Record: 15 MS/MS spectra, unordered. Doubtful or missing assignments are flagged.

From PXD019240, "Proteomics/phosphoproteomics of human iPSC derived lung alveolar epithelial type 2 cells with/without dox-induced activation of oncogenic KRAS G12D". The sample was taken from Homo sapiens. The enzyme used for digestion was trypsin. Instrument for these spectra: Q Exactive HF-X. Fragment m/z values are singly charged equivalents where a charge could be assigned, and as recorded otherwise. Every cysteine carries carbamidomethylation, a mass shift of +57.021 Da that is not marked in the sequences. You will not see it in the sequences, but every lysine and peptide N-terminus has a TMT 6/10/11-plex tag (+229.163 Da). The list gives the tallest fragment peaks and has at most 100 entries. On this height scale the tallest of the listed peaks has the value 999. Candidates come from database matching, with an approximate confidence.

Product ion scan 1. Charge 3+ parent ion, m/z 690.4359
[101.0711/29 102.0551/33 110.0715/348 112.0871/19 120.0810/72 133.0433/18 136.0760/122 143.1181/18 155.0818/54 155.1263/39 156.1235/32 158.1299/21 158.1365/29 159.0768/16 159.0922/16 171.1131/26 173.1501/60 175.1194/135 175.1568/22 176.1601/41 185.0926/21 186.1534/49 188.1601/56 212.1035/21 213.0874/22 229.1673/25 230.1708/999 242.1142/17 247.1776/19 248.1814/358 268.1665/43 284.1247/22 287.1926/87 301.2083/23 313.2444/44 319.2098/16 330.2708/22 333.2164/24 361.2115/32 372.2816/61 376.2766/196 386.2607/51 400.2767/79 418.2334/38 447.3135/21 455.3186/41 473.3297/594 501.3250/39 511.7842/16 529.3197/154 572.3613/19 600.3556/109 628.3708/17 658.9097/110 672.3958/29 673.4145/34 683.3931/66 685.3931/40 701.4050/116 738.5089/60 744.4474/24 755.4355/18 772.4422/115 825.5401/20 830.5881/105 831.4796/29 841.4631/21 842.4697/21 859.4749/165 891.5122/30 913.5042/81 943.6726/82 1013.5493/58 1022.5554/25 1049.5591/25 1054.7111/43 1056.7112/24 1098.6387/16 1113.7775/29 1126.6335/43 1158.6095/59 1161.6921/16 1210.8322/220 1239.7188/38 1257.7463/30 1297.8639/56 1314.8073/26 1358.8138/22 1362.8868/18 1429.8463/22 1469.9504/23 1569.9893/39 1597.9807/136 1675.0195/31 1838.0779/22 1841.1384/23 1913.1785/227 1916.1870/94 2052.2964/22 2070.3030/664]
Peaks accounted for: y1 +K (376.2766) | y2 +P (473.3297) | y3 +K (830.5881) | y4 +L (943.6726) | y6 +GL (1113.7775) | y7 +P (1210.8322) | y8 +S (1297.8639) | y10 +TA (1469.9504) | b1 +G (287.1926) | b2 +L (400.2767) | b3 +E (529.3197) | b4 +A (600.3556) | b5 +T (701.4050) | b6 +A (772.4422) | b7 +S (859.4749) | b9 +PG (1013.5493) | b10 +L (1126.6335) | b11 +L (1239.7188) | y2-H2O (455.3186) | b5-H2O (683.3931) | b7-H2O (841.4631) | a2 (372.2816) | a3 (501.3250) | a4 (572.3613) | a5 (673.4145) | a6 (744.4474) | a7 (831.4796) | a10 (1098.6387) | internal SPG (242.1142) | internal PGL (268.1665) | internal PGLLK (738.5089) | imm E (102.0551) | intact tag (230.1708) | b7-H2O M+1 (842.4697)
ID: GLEATASPGLLKPK - firm, 99%

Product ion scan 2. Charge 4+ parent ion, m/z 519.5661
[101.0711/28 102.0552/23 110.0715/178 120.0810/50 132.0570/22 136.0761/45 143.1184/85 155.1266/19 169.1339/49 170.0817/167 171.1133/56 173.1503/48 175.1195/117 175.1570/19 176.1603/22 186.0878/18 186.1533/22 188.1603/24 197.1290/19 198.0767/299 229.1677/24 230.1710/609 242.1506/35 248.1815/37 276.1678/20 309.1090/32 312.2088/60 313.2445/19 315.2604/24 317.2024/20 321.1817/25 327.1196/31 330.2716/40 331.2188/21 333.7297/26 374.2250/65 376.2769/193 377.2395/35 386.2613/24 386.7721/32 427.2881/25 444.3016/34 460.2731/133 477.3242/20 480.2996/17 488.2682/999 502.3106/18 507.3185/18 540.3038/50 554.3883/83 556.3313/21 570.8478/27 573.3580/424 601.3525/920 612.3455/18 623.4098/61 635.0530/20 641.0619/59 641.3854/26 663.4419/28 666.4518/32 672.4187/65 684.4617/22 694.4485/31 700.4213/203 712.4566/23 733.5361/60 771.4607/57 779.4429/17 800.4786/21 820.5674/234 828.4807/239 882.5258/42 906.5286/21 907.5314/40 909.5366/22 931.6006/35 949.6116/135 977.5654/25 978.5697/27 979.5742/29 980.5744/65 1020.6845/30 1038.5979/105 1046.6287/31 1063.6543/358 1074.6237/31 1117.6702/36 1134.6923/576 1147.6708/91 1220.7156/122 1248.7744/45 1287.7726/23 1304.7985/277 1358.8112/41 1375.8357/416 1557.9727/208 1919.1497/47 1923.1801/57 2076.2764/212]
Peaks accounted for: y1 +K (376.2769) | y2 +K (733.5361) | y3 +S (820.5674) | y4 +E (949.6116) | y5 +N (1063.6543) | y6 +A (1134.6923) | y8 +GI (1304.7985) | y9 +A (1375.8357) | b1 +S (317.2024) | b2 +G (374.2250) | b3 +N (488.2682) | b4 +I (601.3525) | b5 +V (700.4213) | b6 +A (771.4607) | b7 +G (828.4807) | y4-H2O (931.6006) | y5-NH3 (1046.6287) | y6-NH3 (1117.6702) | y8-NH3 (1287.7726) | y9-NH3 (1358.8112) | a3 (460.2731) | a4 (573.3580) | internal VA-CO (143.1184) | internal VA (171.1133) | internal AN (186.0878) | internal AGI (242.1506) | imm E (102.0552) | intact tag (230.1710)
ID: SGNIVAGIANESKK - firm, 99%

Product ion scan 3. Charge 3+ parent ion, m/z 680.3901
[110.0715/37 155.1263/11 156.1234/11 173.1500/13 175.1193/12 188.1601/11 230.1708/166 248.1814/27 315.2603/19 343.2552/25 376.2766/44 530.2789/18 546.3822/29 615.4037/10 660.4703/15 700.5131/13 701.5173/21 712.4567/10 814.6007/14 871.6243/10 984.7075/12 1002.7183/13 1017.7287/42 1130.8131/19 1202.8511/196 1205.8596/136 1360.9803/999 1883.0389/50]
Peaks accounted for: y1 +K (376.2766) | b3 +QGD (530.2789) | intact tag (230.1708)
ID: QGDFIKCVEQK - tentative, 60%

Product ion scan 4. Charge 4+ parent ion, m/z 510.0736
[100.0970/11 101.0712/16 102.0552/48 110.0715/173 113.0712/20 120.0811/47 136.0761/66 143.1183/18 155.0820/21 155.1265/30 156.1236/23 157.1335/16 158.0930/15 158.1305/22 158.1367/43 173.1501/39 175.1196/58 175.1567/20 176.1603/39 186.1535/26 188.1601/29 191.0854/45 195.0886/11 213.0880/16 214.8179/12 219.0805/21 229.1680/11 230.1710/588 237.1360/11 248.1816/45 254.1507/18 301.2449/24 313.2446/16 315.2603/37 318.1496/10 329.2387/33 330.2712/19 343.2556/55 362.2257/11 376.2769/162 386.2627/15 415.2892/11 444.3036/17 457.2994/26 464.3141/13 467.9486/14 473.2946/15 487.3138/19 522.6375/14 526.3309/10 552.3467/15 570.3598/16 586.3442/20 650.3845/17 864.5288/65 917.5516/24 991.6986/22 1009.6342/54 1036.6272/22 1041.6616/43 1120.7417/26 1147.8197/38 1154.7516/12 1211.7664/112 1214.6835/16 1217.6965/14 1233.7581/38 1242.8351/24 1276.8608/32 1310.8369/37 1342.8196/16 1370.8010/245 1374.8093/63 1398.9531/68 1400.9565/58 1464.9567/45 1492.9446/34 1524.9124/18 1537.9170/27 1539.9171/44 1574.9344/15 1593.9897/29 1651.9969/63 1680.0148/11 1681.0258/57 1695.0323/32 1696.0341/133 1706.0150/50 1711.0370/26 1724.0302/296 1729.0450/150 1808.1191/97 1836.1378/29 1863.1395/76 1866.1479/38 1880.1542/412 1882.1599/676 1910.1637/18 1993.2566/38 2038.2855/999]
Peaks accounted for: y1 +K (376.2769) | y4 +KGK (1147.8197) | y5 +E (1276.8608) | y7 +SE (1492.9446) | y8 +T (1593.9897) | y9 +T (1695.0323) | b1 +L (343.2556) | b2 +T (444.3036) | a1 (315.2603) | imm E (102.0552) | intact tag (230.1710)
ID: LTTSEEKGKK - good, 90%

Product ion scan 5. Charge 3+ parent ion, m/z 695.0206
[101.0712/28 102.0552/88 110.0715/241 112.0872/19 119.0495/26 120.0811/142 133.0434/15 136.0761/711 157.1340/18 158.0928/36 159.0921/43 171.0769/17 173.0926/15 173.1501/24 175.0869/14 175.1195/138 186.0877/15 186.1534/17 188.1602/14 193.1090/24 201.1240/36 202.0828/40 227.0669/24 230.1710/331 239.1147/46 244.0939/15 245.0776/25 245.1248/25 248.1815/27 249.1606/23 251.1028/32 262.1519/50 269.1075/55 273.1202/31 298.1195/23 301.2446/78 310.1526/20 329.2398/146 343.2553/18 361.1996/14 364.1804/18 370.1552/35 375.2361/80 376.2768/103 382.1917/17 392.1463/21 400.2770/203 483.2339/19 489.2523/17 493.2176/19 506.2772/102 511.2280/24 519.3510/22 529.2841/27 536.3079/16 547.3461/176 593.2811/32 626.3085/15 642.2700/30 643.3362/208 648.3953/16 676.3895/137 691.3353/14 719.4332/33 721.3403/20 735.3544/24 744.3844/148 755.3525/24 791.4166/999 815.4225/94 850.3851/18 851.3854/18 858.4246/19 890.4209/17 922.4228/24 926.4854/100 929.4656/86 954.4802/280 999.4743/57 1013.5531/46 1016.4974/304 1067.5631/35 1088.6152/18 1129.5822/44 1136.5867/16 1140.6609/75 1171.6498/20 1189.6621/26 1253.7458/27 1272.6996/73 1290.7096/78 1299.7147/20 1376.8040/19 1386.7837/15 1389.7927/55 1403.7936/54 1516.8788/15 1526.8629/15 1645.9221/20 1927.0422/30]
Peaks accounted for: y1 +R (175.1195) | y2 +S (262.1519) | y3 +L (375.2361) | y4 +M (506.2772) | y5 +H (643.3362) | y6 +T (744.3844) | y7 +A (815.4225) | y8 +N (929.4656) | y9 +S (1016.4974) | y10 +I (1129.5822) | b1 +V (329.2398) | b2 +A (400.2770) | b3 +F (547.3461) | b4 +E (676.3895) | b5 +D (791.4166) | b6 +Y (954.4802) | b7 +I (1067.5631) | y1-NH3 (158.0928) | y2-NH3 (245.1248) | y4-NH3 (489.2523) | y5-NH3 (626.3085) | y6-NH3(2+) (364.1804) | y9-NH3 (999.4743) | b8-H2O (1136.5867) | a1 (301.2446) | a3 (519.3510) | a4 (648.3953) | a6 (926.4854) | internal AT (173.0926) | internal NA (186.0877) | internal IS (201.1240) | internal SN (202.0828) | internal ED-H2O (227.0669) | internal TH (239.1147) | internal ED (245.0776) | internal HM (269.1075) | internal SNA (273.1202) | internal ATH (310.1526) | internal THM (370.1552) | internal HML (382.1917) | internal FED (392.1463) | imm E (102.0552) | imm H (110.0715) | imm R-NH3 (112.0872) | imm F (120.0811) | imm Y (136.0761) | intact tag (230.1710)
ID: VAFEDYISNATHMLSR - firm, 99%

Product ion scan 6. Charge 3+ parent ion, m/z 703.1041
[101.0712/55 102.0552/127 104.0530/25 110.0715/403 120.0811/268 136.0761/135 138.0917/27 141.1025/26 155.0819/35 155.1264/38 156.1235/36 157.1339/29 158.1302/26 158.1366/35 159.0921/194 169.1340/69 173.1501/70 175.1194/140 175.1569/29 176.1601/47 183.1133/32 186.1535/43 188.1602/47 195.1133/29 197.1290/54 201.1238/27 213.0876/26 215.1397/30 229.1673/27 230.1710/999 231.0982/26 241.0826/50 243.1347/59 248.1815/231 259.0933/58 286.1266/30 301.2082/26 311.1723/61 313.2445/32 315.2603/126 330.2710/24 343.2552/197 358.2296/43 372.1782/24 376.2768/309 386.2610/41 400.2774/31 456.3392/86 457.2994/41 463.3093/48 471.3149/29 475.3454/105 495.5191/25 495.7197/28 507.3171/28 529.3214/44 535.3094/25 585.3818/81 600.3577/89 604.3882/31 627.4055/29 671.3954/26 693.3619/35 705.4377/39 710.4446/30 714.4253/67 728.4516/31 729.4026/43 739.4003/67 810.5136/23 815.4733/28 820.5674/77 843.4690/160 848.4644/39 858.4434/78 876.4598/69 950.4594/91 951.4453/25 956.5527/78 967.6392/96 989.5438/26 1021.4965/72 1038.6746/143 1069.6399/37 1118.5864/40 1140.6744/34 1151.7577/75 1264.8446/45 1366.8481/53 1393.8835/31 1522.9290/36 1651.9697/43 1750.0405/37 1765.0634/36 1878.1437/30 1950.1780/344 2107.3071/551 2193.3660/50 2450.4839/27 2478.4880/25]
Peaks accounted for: y1 +K (376.2768) | y3 +SK (820.5674) | y4 +F (967.6392) | y5 +A (1038.6746) | y6 +I (1151.7577) | y7 +I (1264.8446) | y8 +E (1393.8835) | y9 +E (1522.9290) | y10 +E (1651.9697) | y11 +L (1765.0634) | b1 +L (343.2552) | b2 +L (456.3392) | b3 +E (585.3818) | b4 +E (714.4253) | b5 +E (843.4690) | b6 +I (956.5527) | b7 +I (1069.6399) | b8 +A (1140.6744) | a1 (315.2603) | a5 (815.4733) | parent (2107.3071) | internal LEE (372.1782) | imm E (102.0552) | imm F (120.0811) | intact tag (230.1710)
ID: LLEEEIIAFSKK - firm, 98%

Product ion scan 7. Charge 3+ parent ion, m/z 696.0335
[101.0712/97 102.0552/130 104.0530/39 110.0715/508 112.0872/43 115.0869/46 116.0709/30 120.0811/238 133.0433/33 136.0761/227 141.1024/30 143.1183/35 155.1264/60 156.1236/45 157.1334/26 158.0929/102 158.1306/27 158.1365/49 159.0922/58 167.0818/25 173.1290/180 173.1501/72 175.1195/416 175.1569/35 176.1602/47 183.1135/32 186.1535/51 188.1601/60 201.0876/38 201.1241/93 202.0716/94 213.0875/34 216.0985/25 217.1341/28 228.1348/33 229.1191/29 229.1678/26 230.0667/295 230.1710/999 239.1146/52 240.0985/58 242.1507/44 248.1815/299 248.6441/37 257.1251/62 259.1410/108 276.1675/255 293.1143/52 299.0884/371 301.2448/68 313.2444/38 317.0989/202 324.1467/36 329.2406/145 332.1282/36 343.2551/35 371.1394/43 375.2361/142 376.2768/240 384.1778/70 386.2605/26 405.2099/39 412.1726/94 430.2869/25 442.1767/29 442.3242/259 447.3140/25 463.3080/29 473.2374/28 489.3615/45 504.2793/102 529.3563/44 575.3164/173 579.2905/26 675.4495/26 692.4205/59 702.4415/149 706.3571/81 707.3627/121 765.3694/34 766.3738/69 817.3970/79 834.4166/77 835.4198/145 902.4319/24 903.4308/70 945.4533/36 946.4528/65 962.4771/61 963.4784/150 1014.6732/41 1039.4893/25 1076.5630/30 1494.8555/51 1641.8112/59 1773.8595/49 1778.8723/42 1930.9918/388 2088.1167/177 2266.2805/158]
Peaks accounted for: y1 +R (175.1195) | y4 +QFE (579.2905) | y5 +W (765.3694) | y6 +H (902.4319) | y7 +H (1039.4893) | b1 +V (329.2406) | b2 +L (442.3242) | b4 +PY (702.4415) | y1-NH3 (158.0929) | a1 (301.2448) | imm Q (101.0712) | imm E (102.0552) | imm H (110.0715) | imm R-NH3 (112.0872) | imm F (120.0811) | imm Y (136.0761) | imm W (159.0922) | intact tag (230.1710)
ID: VLPYPFTHHWQFER - firm, 99%

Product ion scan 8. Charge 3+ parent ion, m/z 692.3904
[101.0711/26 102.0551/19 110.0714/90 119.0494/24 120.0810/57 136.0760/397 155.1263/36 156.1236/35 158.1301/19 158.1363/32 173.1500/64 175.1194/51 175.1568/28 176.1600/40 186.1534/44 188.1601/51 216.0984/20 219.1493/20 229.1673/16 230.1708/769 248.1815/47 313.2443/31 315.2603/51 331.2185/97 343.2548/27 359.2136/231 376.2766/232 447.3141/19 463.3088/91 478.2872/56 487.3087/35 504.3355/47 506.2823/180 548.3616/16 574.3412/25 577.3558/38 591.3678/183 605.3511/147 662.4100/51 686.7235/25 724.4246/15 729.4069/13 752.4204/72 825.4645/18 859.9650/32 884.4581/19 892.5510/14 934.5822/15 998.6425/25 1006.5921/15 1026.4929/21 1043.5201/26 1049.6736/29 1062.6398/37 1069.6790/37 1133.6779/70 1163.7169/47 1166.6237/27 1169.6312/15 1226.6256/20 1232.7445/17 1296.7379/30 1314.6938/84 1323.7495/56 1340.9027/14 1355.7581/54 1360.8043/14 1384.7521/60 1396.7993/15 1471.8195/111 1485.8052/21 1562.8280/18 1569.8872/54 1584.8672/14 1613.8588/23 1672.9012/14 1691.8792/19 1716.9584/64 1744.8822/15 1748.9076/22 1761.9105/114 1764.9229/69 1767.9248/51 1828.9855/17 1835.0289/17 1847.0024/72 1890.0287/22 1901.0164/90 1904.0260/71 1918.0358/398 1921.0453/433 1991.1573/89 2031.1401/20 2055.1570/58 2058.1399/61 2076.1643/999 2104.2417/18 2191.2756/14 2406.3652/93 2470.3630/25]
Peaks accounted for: y1 +K (376.2766) | y2 +S (463.3088) | y3 +Q (591.3678) | y5 +KT (1049.6736) | y6 +N (1163.7169) | y7 +C (1323.7495) | y9 +VF (1569.8872) | y10 +F (1716.9584) | b1 +E (359.2136) | b2 +F (506.2823) | b3 +V (605.3511) | b4 +F (752.4204) | b6 +CN (1026.4929) | y3-NH3 (574.3412) | a1 (331.2185) | a2 (478.2872) | a3 (577.3558) | a4 (724.4246) | imm Q (101.0711) | imm E (102.0551) | imm F (120.0810) | intact tag (230.1708)
ID: EFVFCNKTQSK - firm, 99%

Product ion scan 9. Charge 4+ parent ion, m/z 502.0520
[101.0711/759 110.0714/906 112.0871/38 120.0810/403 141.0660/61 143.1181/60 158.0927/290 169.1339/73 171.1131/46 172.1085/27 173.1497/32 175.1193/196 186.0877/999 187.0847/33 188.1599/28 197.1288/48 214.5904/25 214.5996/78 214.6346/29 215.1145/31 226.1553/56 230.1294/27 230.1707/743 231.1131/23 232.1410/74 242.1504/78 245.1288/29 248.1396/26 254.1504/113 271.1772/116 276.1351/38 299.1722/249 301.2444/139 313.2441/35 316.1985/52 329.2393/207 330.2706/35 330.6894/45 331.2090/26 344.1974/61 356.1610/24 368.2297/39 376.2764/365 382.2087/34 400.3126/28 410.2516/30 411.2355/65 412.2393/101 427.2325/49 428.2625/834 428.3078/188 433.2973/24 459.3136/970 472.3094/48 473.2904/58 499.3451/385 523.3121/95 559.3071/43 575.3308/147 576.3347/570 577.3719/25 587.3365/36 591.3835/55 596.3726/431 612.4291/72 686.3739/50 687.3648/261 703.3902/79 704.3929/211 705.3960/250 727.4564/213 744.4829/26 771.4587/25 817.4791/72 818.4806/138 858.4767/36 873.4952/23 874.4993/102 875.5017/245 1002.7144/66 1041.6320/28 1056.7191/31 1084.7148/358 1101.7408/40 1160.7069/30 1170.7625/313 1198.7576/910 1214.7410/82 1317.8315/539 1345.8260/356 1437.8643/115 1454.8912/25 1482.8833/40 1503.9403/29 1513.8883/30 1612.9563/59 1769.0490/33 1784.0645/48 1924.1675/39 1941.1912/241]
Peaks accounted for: y1 +K (376.2764) | y2 +M(ox) (523.3121) | y3(2+) +H (330.6894) | b1 +V (329.2393) | b2 +V (428.3078) | b3 +A (499.3451) | b4 +L (612.4291) | b5 +D (727.4564) | b6 +K (1084.7148) | b7 +N (1198.7576) | b8 +F (1345.8260) | b9 +H (1482.8833) | y2-CH4SO (459.3136) | y3-CH4SO (596.3726) | y6-CH4SO (1214.7410) | y9-CH4SO (1513.8883) | y10-CH4SO (1612.9563) | a1 (301.2444) | a2 (400.3126) | a6 (1056.7191) | a7 (1170.7625) | a8 (1317.8315) | a9 (1454.8912) | internal DKN (587.3365) | imm H (110.0714) | imm F (120.0810) | intact tag (230.1707)
ID: VVALDKNFHM(ox)K - firm, 99%

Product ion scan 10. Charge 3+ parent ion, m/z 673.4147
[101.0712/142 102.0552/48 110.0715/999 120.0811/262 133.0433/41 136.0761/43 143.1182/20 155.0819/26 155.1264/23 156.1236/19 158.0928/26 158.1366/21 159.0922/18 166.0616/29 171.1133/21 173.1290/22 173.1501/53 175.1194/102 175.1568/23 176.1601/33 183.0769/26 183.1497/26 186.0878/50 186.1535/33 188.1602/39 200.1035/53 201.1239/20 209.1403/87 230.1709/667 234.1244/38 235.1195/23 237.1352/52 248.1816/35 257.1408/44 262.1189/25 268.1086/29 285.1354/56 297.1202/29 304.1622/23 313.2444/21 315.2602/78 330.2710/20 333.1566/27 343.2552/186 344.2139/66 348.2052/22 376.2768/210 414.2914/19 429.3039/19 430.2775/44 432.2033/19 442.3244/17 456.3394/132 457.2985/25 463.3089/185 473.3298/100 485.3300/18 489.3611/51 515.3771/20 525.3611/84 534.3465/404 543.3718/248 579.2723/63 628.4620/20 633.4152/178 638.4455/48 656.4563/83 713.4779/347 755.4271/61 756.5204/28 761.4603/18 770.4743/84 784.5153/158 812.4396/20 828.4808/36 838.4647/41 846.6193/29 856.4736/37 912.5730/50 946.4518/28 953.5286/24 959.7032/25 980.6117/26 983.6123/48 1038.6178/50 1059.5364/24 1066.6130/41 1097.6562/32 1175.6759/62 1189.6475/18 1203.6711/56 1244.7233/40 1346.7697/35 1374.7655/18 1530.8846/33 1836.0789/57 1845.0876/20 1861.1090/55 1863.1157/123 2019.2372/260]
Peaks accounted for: y1 +K (376.2768) | y2 +I (489.3611) | y3 +K (846.6193) | y4 +L (959.7032) | b1 +N (344.2139) | b2 +L (457.2985) | b6 (946.4518) | b7 +L (1059.5364) | a2 (429.3039) | imm E (102.0552) | imm C(cam) (133.0433) | intact tag (230.1709)
ID: NLCEEALLKIK - good, 90%

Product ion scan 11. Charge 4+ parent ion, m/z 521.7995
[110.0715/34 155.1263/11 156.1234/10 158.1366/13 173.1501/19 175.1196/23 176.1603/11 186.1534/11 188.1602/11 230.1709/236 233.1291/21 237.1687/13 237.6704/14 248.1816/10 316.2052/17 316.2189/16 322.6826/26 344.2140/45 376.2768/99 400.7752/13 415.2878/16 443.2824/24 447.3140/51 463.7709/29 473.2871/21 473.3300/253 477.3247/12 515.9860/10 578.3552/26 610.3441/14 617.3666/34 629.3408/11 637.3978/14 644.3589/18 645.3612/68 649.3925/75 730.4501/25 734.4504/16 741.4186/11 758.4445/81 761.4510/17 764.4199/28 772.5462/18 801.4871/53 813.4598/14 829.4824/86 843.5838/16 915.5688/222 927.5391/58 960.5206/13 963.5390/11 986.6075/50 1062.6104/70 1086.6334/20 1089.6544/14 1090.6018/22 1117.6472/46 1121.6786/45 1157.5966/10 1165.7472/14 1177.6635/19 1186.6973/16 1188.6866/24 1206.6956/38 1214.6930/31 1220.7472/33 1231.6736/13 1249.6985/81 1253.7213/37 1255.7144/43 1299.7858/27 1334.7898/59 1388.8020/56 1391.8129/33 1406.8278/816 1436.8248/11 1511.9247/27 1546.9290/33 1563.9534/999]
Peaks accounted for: y1 +R (175.1196) | y4 +AVQ (473.2871) | y5 +H (610.3441) | b5 (1086.6334) | b6 +Q (1214.6930) | a6 (1186.6973) | imm H (110.0715) | intact tag (230.1709)
ID: QEQKNQLFHAVQR - good, 90%

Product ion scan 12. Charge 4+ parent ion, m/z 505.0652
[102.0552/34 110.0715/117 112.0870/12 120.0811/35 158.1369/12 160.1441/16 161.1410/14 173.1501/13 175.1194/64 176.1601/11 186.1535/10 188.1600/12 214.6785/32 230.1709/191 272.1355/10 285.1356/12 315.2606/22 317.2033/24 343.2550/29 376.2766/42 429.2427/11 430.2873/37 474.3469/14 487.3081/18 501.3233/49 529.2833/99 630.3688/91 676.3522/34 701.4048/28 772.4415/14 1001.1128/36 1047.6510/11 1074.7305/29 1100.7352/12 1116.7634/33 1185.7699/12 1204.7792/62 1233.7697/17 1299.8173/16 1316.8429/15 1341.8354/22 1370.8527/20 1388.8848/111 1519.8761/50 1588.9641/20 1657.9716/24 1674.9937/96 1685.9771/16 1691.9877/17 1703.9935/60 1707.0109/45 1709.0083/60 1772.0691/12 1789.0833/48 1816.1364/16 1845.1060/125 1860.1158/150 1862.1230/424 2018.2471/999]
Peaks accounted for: y1 +R (175.1194) | y5 (1116.7634) | y7 +AE (1316.8429) | y11 (1674.9937) | b1 +L (343.2550) | b2 +S (430.2873) | b3 +A (501.3233) | b4 +E (630.3688) | b5 +A (701.4048) | b6 +A (772.4415) | y2-NH3 (272.1355) | y7-NH3 (1299.8173) | y8-NH3 (1370.8527) | y11-NH3 (1657.9716) | a1 (315.2606) | imm E (102.0552) | imm R-NH3 (112.0870) | intact tag (230.1709)
ID: LSAEAAEKLKNR - good, 90%

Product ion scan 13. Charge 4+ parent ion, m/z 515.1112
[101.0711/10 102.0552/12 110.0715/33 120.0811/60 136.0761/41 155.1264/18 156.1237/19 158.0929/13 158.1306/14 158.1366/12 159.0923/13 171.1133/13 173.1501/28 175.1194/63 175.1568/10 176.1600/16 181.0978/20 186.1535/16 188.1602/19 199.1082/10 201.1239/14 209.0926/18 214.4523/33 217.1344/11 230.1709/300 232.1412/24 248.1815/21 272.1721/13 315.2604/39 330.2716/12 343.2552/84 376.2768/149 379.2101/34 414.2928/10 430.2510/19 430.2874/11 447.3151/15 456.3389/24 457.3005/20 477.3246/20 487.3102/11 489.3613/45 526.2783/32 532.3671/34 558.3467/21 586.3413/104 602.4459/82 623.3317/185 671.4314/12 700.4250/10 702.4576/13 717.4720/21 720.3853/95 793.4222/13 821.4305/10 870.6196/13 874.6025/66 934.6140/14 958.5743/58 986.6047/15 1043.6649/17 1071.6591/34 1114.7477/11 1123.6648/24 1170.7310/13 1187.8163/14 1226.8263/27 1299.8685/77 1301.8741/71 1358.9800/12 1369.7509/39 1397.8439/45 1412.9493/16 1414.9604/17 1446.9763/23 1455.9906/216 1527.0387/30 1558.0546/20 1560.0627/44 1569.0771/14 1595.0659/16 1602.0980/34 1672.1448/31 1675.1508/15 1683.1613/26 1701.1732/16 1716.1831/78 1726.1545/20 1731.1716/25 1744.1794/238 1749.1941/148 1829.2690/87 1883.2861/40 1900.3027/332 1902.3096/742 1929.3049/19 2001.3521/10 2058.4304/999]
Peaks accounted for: y1 +K (376.2768) | y2 +I (489.3613) | y3 +I (602.4459) | y4 +D (717.4720) | y6 +LK (1187.8163) | y8 +GK (1602.0980) | b1 +L (343.2552) | b2 +L (456.3389) | b4 +GK (870.6196) | b7 +LKD (1455.9906) | b8 +I (1569.0771) | a1 (315.2604) | intact tag (230.1709)
ID: LLGKLKDIIK - good, 90%

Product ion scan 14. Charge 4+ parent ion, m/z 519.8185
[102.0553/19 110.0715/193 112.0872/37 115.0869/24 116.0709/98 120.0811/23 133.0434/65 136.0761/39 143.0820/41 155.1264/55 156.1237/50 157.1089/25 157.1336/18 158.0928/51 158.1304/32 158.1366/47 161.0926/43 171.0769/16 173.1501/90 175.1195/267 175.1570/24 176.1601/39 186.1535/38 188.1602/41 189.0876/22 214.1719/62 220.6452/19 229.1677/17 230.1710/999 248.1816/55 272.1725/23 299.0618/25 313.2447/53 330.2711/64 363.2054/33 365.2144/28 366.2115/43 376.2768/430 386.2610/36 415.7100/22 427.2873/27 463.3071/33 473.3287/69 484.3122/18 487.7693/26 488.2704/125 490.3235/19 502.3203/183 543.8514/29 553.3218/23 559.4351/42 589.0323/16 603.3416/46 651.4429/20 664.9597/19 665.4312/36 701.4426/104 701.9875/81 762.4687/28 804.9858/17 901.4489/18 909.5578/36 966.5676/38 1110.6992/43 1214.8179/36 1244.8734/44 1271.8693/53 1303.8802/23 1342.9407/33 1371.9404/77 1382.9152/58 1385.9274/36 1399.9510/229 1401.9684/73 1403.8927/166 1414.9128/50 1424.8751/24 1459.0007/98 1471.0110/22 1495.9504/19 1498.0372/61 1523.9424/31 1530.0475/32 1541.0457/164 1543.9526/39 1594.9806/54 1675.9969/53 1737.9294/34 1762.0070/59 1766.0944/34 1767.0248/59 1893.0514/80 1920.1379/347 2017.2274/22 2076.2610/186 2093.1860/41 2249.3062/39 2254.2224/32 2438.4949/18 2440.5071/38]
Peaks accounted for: y1 +R (175.1195) | y5 (553.3218) | y8 +KTV (1110.6992) | b4 (966.5676) | b6 +KT (1424.8751) | b7 +V (1523.9424) | b7(2+) (762.4687) | b8 +A (1594.9806) | b10(3+) +LG (589.0323) | y1-H2O (157.1089) | y1-NH3 (158.0928) | a1 (559.4351) | a7 (1495.9504) | parent (2076.2610) | imm H (110.0715) | imm R-NH3 (112.0872) | imm Y (136.0761) | intact tag (230.1710)
ID: KTYDKTVALGHR - good, 90%

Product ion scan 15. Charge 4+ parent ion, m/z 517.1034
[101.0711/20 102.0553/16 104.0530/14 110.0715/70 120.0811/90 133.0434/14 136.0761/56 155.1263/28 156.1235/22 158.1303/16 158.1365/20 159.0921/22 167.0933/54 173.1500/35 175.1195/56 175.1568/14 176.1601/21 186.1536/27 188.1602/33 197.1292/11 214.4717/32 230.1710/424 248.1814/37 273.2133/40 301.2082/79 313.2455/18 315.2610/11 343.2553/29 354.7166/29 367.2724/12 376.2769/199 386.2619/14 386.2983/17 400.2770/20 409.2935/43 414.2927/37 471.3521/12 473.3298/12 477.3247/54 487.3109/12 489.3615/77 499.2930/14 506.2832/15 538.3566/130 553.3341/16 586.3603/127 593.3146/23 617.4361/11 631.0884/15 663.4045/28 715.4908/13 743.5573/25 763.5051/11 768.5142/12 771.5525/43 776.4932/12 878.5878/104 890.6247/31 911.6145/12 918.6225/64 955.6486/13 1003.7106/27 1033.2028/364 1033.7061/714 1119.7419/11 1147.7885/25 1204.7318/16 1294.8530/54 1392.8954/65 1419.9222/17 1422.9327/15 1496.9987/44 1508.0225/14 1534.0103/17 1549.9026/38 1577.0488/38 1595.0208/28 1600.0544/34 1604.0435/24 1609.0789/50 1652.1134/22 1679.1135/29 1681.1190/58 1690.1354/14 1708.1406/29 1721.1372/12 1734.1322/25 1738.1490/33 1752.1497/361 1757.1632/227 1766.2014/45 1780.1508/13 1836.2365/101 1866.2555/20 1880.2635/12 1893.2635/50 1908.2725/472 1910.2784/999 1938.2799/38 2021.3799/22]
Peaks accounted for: y1 +K (376.2769) | y2 +L (489.3615) | y6 (1147.7885) | y7 +F (1294.8530) | y8 +K (1652.1134) | b1 +A (301.2082) | b2 +I (414.2927) | b3 +K (771.5525) | b4 +F (918.6225) | b8 (1577.0488) | b9 +L (1690.1354) | y2-H2O (471.3521) | a1 (273.2133) | a2 (386.2983) | a3 (743.5573) | a4 (890.6247) | parent(2+) (1033.2028) | imm F (120.0811) | intact tag (230.1710) | parent(2+) M+1 (1033.7061)
ID: AIKFLSTKLK - good, 90%